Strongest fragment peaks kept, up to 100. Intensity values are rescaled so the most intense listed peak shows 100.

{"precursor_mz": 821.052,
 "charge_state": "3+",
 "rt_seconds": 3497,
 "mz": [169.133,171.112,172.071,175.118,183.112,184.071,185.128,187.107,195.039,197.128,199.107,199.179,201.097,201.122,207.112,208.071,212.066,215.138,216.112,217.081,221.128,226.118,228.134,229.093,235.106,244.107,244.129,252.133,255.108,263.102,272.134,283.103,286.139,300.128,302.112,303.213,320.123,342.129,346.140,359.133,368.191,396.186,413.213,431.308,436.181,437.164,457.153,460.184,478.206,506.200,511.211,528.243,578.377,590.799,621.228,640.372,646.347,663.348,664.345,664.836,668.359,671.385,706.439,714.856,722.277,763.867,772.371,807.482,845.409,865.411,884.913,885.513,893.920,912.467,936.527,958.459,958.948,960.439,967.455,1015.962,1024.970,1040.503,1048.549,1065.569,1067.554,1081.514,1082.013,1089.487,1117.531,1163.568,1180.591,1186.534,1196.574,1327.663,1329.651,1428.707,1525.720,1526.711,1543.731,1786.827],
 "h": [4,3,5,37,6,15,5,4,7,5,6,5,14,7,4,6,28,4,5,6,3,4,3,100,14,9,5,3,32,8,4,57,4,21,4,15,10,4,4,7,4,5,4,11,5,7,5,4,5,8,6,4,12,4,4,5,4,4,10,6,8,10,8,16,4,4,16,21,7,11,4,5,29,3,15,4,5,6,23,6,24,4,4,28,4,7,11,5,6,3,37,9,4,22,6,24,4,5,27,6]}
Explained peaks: 175.118 = y1; 303.213 = y2; 431.308 = y3; 578.377 = y4; 706.439 = y5; 807.482 = y6; 936.527 = y7; 1065.569 = y8; 1180.591 = y9; 590.799 = y9 2+; 1327.663 = y10; 1428.707 = y11; 714.856 = y11 2+; 1543.731 = y12; 772.371 = y12 2+; 865.411 = y13 2+; 1786.827 = y14; 893.920 = y14 2+; 967.455 = y15 2+; 1024.970 = y16 2+; 1081.514 = y17 2+; 172.071 = b1; 229.093 = b2; 300.128 = b3; 413.213 = b4; 528.243 = b5; 1048.549 = y8-NH3; 1163.568 = y9-NH3; 1525.720 = y12-H2O; 1526.711 = y12-NH3; 884.913 = y14-H2O 2+; 958.459 = y15-H2O 2+; 958.948 = y15-NH3 2+; 1015.962 = y16-H2O 2+; 212.066 = b2-NH3; 283.103 = b3-NH3; 396.186 = b4-NH3; 511.211 = b5-NH3; 201.097 = a2; 272.134 = a3; 185.128 = internal AI; 216.112 = internal GW-CO; 217.081 = internal DT; 235.106 = internal DF-CO; 244.107 = internal GW; 263.102 = internal DF; 302.112 = internal WD; 320.123 = internal DFG; 359.133 = internal GWD; 460.184 = internal GWDT; 506.200 = internal DFGW; 1082.013 = y17 2+ isotope
Rank 1: [Carbamidomethyl]-NGAIDFGWDTFDEETQFKKR (0.85)
Theoretical neutral mass: 2460.1346 Da
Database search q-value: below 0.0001

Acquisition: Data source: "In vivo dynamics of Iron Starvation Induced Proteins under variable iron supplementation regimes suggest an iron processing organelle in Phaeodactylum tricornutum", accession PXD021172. Sample organism: Phaeodactylum tricornutum. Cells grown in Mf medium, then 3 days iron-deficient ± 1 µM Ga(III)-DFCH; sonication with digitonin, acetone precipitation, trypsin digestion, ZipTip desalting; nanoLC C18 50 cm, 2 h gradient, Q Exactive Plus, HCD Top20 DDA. The sample: material: cells. Proteins were proteolysed with trypsin. Measurements were performed with Q Exactive Plus as the instrument.